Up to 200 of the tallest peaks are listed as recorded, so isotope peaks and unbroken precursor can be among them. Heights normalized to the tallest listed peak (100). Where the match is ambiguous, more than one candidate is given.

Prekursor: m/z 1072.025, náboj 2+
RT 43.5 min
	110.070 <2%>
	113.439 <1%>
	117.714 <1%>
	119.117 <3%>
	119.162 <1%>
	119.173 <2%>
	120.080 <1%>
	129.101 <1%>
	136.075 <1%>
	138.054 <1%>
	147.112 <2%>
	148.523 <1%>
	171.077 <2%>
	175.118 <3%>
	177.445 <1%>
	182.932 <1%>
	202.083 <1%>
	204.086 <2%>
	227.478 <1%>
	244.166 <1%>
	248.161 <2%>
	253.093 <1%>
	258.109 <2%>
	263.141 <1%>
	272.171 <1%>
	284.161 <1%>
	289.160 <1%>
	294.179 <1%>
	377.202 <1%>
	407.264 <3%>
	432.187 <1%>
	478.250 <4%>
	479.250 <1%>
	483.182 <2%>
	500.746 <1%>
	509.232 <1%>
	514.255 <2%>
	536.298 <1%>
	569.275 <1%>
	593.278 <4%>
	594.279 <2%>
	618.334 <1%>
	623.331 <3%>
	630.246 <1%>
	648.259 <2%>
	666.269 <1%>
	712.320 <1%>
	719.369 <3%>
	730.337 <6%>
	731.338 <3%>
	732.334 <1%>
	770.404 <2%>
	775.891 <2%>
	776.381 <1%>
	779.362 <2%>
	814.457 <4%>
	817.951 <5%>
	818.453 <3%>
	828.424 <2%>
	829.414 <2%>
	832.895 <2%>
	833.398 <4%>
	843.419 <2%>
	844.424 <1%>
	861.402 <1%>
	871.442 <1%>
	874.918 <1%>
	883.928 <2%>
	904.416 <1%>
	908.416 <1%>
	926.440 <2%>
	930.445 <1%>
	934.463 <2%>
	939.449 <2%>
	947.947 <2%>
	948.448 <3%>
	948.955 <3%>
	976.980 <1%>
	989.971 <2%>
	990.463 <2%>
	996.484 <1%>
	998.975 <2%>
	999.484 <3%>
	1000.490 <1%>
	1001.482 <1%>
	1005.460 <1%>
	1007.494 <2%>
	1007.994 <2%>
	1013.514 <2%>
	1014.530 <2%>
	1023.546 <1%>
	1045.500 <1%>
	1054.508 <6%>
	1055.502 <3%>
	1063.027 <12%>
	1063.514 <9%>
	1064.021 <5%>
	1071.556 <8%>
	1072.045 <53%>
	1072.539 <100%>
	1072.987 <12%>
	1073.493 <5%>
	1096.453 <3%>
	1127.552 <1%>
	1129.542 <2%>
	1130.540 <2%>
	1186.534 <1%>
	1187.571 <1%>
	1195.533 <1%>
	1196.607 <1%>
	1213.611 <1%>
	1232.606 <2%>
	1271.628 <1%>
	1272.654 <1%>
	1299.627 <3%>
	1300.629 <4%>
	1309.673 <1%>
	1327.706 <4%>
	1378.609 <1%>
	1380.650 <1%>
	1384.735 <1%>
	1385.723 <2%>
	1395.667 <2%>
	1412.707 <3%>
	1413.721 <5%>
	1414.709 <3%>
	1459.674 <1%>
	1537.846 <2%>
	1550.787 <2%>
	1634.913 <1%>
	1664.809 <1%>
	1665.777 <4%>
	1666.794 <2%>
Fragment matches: 110.070 -> immonium H, 129.101 -> y1-H2O, 147.112 -> y1, 248.161 -> y2, 253.093 -> int(HD), 258.109 -> int(AEG), 377.202 -> y3, 478.250 -> y4, 479.250 -> y4 iso1, 483.182 -> int(HDTE), 514.255 -> b4, 593.278 -> y5, 594.279 -> y5 iso1, 712.320 -> y6-H2O, 730.337 -> y6, 731.338 -> y6 iso1, 775.891 -> b14 2+, 833.398 -> b15 2+, 843.419 -> y7, 844.424 -> y7 iso1, 874.918 -> b16-H2O 2+, 883.928 -> b16 2+, 930.445 -> b8, 939.449 -> b17-H2O 2+, 948.448 -> b17 2+, 948.955 -> b17 2+ iso1, 989.971 -> b18-H2O 2+, 996.484 -> y9-NH3, 998.975 -> b18 2+, 999.484 -> b18 2+ iso1, 1001.482 -> b9, 1007.494 -> y18 2+, 1007.994 -> y18 2+ iso1, 1013.514 -> y9, 1063.027 -> parent-H2O 2+, 1063.514 -> parent-NH3 2+, 1064.021 -> parent-NH3 2+ iso1, 1213.611 -> y11, 1300.629 -> b12, 1395.667 -> b13-H2O, 1413.721 -> b13, 1459.674 -> y13, 1550.787 -> b14, 1665.777 -> b15, 1666.794 -> b15 iso1
Match: ERVEAVN(+0.98)MAEGIIHDTETK
Posterior probability: 0.60
Runners-up: other (confidence 0.40)

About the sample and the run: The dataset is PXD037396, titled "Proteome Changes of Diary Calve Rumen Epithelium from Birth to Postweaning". Source species: Bos taurus. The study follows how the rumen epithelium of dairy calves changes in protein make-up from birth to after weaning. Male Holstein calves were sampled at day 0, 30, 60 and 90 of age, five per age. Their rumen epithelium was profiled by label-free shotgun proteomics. Digestion enzyme: trypsin. Mass spectrometer Q Exactive HF, fragmentation HCD.